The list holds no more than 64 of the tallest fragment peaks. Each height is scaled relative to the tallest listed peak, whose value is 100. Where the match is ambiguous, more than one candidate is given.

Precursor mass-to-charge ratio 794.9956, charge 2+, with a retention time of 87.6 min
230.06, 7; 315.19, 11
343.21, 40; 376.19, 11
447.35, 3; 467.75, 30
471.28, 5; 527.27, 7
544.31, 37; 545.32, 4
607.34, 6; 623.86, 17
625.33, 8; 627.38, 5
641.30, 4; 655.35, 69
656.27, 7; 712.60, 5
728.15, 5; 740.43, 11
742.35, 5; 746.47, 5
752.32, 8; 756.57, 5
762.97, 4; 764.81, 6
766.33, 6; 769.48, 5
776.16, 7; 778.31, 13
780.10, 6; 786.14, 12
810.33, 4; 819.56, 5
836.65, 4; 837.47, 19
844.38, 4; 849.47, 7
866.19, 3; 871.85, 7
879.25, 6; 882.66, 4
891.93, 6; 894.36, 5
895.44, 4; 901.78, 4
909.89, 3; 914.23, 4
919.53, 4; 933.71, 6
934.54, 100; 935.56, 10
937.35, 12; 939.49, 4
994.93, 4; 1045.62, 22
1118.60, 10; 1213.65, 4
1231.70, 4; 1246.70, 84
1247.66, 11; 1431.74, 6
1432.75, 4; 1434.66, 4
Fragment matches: a1 = 315.19 | b1 = 343.21 | y1 = 376.19 | y2 = 447.35 | y7^2 = 467.75 | y3 = 544.31 | y3 13C = 545.32 | y10^2 = 623.86 | y4-18 = 625.33 | a4 = 627.38 | b4 = 655.35 | b4 13C = 656.27 | y5 = 740.43 | b5 = 752.32 | p-18^2 = 786.14 | y6-18 = 819.56 | y6 = 837.47 | b6 = 849.47 | y7 = 934.54 | y7 13C = 935.56 | b8 = 1045.62 | b10 = 1213.65 | y10 = 1246.70 | y10 13C = 1247.66
Suggested sequence: (+229.16)-IPSQPPPVPAK(+229.16), 0.99
Calculated monoisotopic mass: 1587.9754 Da | Share of listed intensity explained: 71% | From protein: SAM and SH3 domain-containing protein 1 (SASH1, O94885) | Position in protein: 980-990

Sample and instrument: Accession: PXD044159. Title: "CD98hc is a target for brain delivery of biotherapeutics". The sample is from Homo sapiens. Peptides were generated by digestion with trypsin. Instrument: Orbitrap Fusion; fragmentation: CID. The fragment scans are low resolution (about ±0.5 m/z).